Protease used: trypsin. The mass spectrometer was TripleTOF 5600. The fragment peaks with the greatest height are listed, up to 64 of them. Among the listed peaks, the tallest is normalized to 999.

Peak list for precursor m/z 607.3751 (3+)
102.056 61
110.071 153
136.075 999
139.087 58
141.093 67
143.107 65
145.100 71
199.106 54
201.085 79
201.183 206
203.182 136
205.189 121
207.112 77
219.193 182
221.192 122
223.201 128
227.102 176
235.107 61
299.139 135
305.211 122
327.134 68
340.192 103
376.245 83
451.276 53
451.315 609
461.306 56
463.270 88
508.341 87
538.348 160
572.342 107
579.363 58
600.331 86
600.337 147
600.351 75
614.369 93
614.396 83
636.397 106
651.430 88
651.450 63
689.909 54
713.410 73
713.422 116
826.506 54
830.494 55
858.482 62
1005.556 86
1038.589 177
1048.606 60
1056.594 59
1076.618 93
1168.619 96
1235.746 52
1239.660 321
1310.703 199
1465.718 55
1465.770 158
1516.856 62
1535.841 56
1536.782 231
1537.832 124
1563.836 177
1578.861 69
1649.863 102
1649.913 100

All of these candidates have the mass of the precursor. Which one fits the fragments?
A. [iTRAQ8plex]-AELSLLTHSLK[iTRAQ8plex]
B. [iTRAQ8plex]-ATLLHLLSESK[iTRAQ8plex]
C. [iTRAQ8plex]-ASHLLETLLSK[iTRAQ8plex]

[iTRAQ8plex]-ASHLLETLLSK[iTRAQ8plex], choice C. The b and y ion matches total 3 for A, 3 for B and 8 for C.

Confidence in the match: confident, 99%
Marked peaks: 102.056 -> E immonium, 110.071 -> H immonium, 305.211 -> whole tag, 376.245 -> b1, 451.315 -> y1, 538.348 -> y2, 572.342 -> a3, 600.337 -> b3, 651.430 -> y3, 713.422 -> b4, 826.506 -> b5, 1038.589 -> b7-18, 1056.594 -> b7